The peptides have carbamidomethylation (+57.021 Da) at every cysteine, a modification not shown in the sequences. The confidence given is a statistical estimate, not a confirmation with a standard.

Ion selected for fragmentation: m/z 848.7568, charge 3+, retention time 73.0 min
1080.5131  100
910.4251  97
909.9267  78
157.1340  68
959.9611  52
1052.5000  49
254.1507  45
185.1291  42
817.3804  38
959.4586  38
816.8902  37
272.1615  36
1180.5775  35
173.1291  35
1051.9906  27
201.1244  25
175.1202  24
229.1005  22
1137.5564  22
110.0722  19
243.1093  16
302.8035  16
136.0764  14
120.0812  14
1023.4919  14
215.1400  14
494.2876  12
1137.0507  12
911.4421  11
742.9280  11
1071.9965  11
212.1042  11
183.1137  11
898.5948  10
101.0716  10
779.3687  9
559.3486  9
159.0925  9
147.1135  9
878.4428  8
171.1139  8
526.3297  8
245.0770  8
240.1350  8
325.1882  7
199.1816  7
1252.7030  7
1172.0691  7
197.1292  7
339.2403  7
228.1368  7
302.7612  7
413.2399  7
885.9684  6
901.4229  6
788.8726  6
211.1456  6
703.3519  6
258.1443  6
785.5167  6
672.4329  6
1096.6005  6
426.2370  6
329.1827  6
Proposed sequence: ALSLGGQVWGNFLSCFSPEYRR (good)
Modifications: only the fixed ones
Calculated monoisotopic mass: 2543.2380 Da
Precursor error: +4.2 ppm
Observed mass: 2543.249 Da
Order not fixed by the main ion series: A1-L2, G10-E19, Y20-R21
Fragment annotation: 101.0716 imm. Q; 120.0812 imm. F; 136.0764 imm. Y; 157.1340 a2; 159.0925 imm. W; 171.1139 internal LG; 173.1291 internal LS-CO; 175.1202 y1; 183.1137 internal LS-H2O; 185.1291 b2; 201.1244 internal LS; 228.1368 internal QV; 240.1350 internal SLG-H2O; 243.1093 internal GGQ; 254.1507 b3-H2O; 258.1443 internal SLG; 272.1615 b3; 494.2876 y3; 703.3519 y5-NH3; 779.3687 y12-H2O²⁺; 816.8902 y13²⁺; 901.4229 y14-NH3²⁺; 909.9267 y14²⁺; 910.4251 y14²⁺+i; 959.4586 y15²⁺; 959.9611 y15²⁺+i; 1023.4919 y16²⁺; 1051.9906 y17²⁺; 1052.5000 y17²⁺+i; 1071.9965 y18-NH3²⁺; 1080.5131 y18²⁺; 1137.0507 y19²⁺; 1137.5564 y19²⁺+i; 1172.0691 y20-NH3²⁺; 1180.5775 y20²⁺

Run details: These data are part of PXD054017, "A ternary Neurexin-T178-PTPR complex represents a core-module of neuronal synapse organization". Species listed for the study: Mus musculus and Rattus norvegicus. Proteolysis: trypsin. Fragmentation by HCD.